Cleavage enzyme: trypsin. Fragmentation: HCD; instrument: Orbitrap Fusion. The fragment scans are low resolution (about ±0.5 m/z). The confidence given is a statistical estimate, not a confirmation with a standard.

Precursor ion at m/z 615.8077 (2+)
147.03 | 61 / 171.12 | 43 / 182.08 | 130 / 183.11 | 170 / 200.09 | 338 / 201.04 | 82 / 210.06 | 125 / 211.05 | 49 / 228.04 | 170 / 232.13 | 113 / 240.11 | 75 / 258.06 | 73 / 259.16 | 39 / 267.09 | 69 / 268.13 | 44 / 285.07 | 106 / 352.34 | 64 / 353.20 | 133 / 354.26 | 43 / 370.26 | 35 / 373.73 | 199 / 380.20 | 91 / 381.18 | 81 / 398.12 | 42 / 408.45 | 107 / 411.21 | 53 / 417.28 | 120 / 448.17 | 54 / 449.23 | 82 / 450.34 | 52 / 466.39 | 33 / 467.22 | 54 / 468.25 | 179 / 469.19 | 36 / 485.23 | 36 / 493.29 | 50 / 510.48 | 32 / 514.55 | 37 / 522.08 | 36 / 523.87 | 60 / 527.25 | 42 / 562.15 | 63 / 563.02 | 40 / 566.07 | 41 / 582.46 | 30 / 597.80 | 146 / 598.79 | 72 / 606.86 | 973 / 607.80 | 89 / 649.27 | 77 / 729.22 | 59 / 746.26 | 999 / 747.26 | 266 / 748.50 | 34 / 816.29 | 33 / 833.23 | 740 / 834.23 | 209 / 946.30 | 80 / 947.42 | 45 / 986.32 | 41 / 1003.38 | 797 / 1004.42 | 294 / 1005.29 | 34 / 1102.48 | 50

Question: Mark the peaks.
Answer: 232.13 [y2], 448.17 [y4], 562.15 [y5], 649.27 [y6], 746.26 [y7], 373.73 [y7++], 833.23 [y8], 417.28 [y8++], 946.30 [y9], 1003.38 [y10], 1102.48 [y11], 228.04 [b2], 285.07 [b3], 398.12 [b4], 485.23 [b5], 729.22 [y7-NH3], 816.29 [y8-NH3], 986.32 [y10-NH3], 210.06 [b2-H2O], 267.09 [b3-H2O], 380.20 [b4-H2O], 467.22 [b5-H2O], 468.25 [b5-NH3], 200.09 [a2], 370.26 [a4], 606.86 [precursor-H2O++], 469.19 [b5-NH3 isotope], 747.26 [y7 isotope], 834.23 [y8 isotope], 947.42 [y9 isotope], 1004.42 [y10 isotope]

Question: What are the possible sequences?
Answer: QVGLSPSNSEGR
Conf.: very strong, 99%

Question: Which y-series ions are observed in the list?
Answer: y2, y4, y5, y6, y7, y8, y9, y10 and y11.